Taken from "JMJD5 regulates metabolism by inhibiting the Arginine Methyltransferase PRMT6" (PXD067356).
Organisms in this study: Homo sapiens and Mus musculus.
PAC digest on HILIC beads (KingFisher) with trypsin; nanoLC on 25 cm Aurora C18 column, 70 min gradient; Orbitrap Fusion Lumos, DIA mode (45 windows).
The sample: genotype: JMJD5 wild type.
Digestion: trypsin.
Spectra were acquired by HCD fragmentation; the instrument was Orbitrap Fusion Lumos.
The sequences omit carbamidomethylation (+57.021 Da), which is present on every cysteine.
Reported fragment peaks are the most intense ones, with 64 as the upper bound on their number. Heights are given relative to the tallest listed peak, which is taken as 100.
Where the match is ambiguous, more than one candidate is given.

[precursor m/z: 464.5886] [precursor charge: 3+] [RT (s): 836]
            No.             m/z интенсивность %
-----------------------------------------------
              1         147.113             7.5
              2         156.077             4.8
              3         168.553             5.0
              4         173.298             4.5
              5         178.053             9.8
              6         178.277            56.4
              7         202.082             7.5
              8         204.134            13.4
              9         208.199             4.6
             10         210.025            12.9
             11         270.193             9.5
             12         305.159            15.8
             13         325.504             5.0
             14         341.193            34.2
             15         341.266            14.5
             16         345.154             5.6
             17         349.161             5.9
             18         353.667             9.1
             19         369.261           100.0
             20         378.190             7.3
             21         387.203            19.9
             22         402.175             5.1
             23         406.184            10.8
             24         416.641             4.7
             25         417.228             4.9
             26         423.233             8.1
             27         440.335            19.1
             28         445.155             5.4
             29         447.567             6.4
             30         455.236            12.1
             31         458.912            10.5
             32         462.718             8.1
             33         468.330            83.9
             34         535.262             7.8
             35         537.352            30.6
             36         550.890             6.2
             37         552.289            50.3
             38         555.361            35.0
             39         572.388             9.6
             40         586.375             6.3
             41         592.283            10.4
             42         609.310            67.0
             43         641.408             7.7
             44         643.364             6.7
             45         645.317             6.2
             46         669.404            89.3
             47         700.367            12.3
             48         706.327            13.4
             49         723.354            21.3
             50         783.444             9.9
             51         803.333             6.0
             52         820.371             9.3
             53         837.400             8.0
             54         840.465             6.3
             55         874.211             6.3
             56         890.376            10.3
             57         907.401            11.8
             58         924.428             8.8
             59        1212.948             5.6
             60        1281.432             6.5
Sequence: RLVVSNNGPNHGK (prob. 0.99)
Formula: C58H98N22O18; Calculated monoisotopic mass: 1390.7429 Da; Precursor mass error: +0.7 ppm; Explained intensity: 75%; Bond coverage: 11 of 12; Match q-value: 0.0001; Source protein: ERI1 exoribonuclease 2 (ERI2, A8K979); Location: 605-617; Measured neutral mass: 1390.744 Da; Order taken from the database: R1-L2
Assigned peaks: 147.113 y(1), 202.082 internal SN, 204.134 y(2), 270.193 b(2), 305.159 y(6)++, 341.193 y(3), 341.266 a(3), 349.161 internal PNH, 353.667 y(7)-NH3++, 369.261 b(3), 406.184 internal GPNH, 440.335 a(4), 455.236 y(4), 458.912 precursor-NH3+++, 462.718 y(9)++, 468.330 b(4), 535.262 y(5)-NH3, 537.352 b(5)-H2O, 552.289 y(5), 555.361 b(5), 592.283 y(6)-NH3, 609.310 y(6), 641.408 a(6), 669.404 b(6), 706.327 y(7)-NH3, 723.354 y(7), 783.444 b(7), 820.371 y(8)-NH3, 837.400 y(8), 840.465 b(8), 907.401 y(9)-NH3, 924.428 y(9)